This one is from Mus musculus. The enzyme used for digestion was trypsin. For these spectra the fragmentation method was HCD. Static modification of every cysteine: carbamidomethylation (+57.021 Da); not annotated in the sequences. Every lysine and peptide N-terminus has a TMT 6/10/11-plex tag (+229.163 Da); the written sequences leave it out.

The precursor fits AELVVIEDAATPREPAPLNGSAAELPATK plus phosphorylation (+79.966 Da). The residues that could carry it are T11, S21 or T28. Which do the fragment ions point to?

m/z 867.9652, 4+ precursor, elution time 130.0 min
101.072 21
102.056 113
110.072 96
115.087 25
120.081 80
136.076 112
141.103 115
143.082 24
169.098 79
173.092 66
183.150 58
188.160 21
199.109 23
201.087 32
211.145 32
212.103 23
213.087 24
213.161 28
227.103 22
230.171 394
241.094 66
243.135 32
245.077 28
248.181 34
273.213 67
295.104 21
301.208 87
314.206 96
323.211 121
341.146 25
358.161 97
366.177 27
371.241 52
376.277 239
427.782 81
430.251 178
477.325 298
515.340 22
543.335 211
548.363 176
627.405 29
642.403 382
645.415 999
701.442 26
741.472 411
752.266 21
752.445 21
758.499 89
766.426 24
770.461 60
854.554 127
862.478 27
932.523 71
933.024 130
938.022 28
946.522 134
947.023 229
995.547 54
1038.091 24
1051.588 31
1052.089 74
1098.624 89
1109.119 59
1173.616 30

The site is S21, and the peptide is written AELVVIEDAATPREPAPLNGS(+79.97)AAELPATK. The signal assigned to y2 at 477.325, y3 at 548.363 and y4 at 645.415 is compatible with S21 and not with T28. Fits S21, not T11: b14^2 at 862.478, b16^2 at 946.522 and b18^2 at 1051.588.

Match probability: 0.98
Ions assigned: y1 (376.277), y2 (477.325), y3 (548.363), y4 (645.415), y4^2 (323.211), y5 (758.499), b1 (301.208), b2 (430.251), b3 (543.335), b4 (642.403), b5 (741.472), b6 (854.554), b8 (1098.624), b14^2 (862.478), b16^2 (946.522), b18^2 (1051.588), y4-18 (627.405), y4-18^2 (314.206), y5-17^2 (371.241), a1 (273.213), a3 (515.340), int AA-28 (115.087), int PA-28 (141.103), int AA (143.082), int PA (169.098), int AT (173.092), int PL-28 (183.150), int TP (199.109), int AE (201.087), int PL (211.145), int LV (213.161), int EP (227.103), int EL (243.135), int ED (245.077), int IED (358.161), imm(E) (102.056), tag ion (230.171), b16^2 13C (947.023), b18^2 13C (1052.089)